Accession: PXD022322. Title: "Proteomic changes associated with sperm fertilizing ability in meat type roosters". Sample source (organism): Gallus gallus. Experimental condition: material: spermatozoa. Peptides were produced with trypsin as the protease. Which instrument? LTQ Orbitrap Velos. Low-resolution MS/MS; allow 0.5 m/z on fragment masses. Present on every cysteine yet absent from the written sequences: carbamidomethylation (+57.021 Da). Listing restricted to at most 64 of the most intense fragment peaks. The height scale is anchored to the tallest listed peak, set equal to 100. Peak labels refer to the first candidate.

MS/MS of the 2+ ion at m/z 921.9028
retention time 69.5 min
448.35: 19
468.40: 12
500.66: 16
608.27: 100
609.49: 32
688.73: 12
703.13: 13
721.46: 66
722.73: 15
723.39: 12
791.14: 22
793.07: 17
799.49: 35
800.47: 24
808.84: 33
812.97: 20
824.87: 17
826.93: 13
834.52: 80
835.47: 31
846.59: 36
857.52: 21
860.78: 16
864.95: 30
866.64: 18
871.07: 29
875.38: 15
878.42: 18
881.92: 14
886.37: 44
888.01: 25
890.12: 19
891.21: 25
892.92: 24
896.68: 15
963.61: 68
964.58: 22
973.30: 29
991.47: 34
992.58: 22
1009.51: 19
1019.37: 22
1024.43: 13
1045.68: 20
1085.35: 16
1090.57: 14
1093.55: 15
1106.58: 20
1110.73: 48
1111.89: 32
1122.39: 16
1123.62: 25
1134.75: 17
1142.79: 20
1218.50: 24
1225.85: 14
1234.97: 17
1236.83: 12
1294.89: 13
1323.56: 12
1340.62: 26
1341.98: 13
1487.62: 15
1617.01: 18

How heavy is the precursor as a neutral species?
M = (m/z − 1.00728) × 2 = 1841.791 Da.

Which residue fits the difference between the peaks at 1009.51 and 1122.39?
They sit 112.88 apart, and that matches leucine or isoleucine (L/I) (residue mass 113.08).

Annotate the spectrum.
448.35 is y_4, 608.27 is y_5, 721.46 is y_6, 834.52 is y_7, 963.61 is y_8, 1110.73 is y_9, 1225.85 is y_10, 1340.62 is y_11, 1487.62 is y_12, 808.84 is y_13^2, 864.95 is y_14^2, 1009.51 is b_8, 1122.39 is b_9, 1093.55 is y_9-17, 1323.56 is y_11-17, 991.47 is b_8-18, 835.47 is y_7 M+1, 964.58 is y_8 M+1, 992.58 is b_8-18 M+1, 1111.89 is y_9 M+1

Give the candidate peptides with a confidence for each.
NLQM[Oxidation]DDFELLCTDGR
ID confidence: high
Competing matches: nothing close

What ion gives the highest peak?
You are looking at y_5 at m/z 608.27, which corresponds to the last 5 residues (CTDGR), charge 1+.

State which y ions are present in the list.
y4, y5, y6, y7, y8, y9, y10, y11, y12, y13 and y14.